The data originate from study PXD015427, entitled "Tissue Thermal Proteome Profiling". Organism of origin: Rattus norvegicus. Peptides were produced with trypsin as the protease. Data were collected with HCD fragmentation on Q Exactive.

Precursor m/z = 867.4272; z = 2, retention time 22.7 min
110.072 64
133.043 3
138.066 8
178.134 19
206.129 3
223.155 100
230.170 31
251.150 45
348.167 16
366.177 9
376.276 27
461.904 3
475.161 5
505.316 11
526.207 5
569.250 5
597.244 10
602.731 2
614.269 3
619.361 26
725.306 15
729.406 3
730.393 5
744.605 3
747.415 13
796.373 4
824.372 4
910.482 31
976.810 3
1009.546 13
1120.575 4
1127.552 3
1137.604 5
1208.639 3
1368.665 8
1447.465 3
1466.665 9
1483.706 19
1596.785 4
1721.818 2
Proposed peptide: HIDC(cam)AQVYQNEK(tmt)
Assignment confidence: 99%
Also possible: none
Chemical formula: C71[13C]4H117N20[15N]O24S; Theoretical neutral mass: 1732.8406 Da; Error: -0.4 ppm; Explained intensity: 91%; Cleavages seen: 11 of 11; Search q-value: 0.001; Residues the ladder does not order: none
Ions assigned: {"y1": 376.276, "y2": 505.316, "y3": 619.361, "y4": 747.415, "y5": 910.482, "y6": 1009.546, "y7": 1137.604, "y8": 1208.639, "y9": 1368.665, "y10": 1483.706, "y11": 1596.785, "b2": 251.150, "b3": 366.177, "b4": 526.207, "b5": 597.244, "b6": 725.306, "b7": 824.372, "y4-H2O": 729.406, "y4-NH3": 730.393, "y7-NH3": 1120.575, "y10-NH3": 1466.665, "b3-H2O": 348.167, "a2": 223.155, "a5": 569.250, "a7": 796.373, "internal-DC(cam)AQ": 475.161, "Imm-H": 110.072, "Imm-C(cam)": 133.043, "cleaved tag": 230.170}